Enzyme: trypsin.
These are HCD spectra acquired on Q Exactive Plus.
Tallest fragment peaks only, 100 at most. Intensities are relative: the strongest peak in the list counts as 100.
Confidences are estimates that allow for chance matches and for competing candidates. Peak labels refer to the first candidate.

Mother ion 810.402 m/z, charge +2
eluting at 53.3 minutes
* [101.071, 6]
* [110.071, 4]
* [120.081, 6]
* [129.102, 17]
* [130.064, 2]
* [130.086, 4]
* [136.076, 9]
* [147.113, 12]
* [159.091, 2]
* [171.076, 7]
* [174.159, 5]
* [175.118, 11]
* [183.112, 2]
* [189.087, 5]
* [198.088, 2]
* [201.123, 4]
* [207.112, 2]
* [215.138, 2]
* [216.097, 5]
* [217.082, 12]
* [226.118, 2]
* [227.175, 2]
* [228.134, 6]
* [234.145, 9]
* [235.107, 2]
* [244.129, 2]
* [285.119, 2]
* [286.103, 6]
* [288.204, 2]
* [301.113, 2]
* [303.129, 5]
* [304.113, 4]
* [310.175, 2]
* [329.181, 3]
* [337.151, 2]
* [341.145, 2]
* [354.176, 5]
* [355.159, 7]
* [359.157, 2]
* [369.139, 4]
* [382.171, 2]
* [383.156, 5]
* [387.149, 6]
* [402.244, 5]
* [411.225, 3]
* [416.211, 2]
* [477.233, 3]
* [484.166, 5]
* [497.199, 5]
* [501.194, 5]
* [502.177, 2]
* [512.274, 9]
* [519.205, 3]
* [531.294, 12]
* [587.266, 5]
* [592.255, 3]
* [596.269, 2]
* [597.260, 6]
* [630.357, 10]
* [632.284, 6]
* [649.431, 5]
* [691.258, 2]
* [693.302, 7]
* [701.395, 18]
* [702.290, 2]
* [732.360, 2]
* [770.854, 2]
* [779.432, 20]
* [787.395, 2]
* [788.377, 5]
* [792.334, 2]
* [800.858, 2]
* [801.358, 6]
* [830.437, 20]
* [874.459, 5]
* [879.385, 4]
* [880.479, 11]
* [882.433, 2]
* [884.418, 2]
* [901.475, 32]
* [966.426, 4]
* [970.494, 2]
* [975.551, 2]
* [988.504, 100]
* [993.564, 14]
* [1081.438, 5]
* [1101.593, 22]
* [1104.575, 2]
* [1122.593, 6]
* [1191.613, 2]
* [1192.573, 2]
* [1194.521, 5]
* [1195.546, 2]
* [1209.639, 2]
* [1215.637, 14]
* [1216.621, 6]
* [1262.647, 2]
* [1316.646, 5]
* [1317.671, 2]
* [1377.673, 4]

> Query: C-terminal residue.
Arginine, i.e. R.

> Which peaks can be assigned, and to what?
175.12  y1
288.20  y2
402.24  y3
531.29  y4
630.36  y5
701.40  y6
830.44  y7
901.48  y8
988.50  y9
1101.59  y10
1215.64  y11
217.08  b2
304.11  b3
519.21  b5
632.28  b6
970.49  y9-H2O
286.10  b3-H2O
387.15  b4-H2O
501.19  b5-H2O
502.18  b5-NH3
702.29  b7-NH3
189.09  a2
183.11  internal LS-H2O
198.09  internal TN-H2O
201.12  internal LS
216.10  internal TN
228.13  internal NL
285.12  internal STN-H2O
303.13  internal STN
329.18  internal TNL
359.16  internal SAEA

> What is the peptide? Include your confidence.
TDSTNLSAEAVENLR, 99%

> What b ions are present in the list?
b2, b3, b5 and b6.

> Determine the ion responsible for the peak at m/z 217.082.
The ion b2 accounts for m/z 217.082: the first 2 residues (TD), charge 1+.

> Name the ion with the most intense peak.
The ion y9 gives the peak at m/z 988.504; it corresponds to the last 9 residues (SAEAVENLR), charge 1+.

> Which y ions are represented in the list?
y1, y2, y3, y4, y5, y6, y7, y8, y9, y10 and y11.